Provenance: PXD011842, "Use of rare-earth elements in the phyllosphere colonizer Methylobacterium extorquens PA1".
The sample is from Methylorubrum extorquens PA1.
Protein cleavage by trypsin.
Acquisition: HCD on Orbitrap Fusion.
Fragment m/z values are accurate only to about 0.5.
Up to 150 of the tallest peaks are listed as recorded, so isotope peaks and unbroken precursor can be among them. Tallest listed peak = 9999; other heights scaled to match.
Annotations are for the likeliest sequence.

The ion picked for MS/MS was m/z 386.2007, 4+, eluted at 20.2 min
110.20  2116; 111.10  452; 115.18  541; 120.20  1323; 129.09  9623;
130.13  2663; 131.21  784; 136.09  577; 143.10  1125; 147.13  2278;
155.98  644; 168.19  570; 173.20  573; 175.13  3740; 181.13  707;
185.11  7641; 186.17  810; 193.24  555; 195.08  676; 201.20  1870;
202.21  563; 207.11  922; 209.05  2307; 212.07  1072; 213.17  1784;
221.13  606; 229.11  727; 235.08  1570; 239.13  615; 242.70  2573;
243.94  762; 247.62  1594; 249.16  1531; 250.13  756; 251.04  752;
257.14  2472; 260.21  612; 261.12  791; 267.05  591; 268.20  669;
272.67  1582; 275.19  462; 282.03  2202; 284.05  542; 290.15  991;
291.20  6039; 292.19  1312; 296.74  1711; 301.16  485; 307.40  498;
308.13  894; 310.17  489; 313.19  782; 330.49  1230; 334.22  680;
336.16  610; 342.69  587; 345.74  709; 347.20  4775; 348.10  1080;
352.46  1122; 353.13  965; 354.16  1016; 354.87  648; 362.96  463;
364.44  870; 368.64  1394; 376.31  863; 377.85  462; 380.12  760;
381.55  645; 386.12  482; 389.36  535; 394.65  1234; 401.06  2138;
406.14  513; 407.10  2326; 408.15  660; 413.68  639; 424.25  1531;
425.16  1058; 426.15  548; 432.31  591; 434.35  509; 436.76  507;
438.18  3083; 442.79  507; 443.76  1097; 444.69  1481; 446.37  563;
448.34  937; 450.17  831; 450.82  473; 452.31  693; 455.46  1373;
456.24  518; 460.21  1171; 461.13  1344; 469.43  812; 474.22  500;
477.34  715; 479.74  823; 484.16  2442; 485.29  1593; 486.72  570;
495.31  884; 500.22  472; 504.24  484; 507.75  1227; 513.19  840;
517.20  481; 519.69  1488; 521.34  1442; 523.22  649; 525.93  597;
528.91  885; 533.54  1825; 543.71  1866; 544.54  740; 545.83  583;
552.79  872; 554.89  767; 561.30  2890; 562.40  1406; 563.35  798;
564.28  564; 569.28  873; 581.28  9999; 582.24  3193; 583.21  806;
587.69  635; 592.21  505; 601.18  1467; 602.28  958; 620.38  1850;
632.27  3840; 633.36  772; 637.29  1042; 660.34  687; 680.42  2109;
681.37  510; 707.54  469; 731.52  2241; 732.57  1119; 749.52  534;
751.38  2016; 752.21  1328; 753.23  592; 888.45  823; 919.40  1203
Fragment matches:
110.20,immonium H
175.13,y1
185.11,a2
213.17,b2
290.15,y2
291.20,y5²⁺
347.20,y3
376.31,y7²⁺
444.69,y8²⁺
484.16,y4
495.31,y9²⁺
581.28,y5
582.24,y5 iso1
637.29,b6-NH3
680.42,y6
681.37,y6 iso1
751.38,y7
888.45,y8
Top candidate: LVEPNTHAVPHGDR
P(correct): 99%
Precursor mass error: -0.6 ppm | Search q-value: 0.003 | Protein: Valine--tRNA ligase (valS, A0AAX3WGP4) | Taxon: Methylorubrum extorquens | Order not shown by the fragments: L1-V2, E3-N5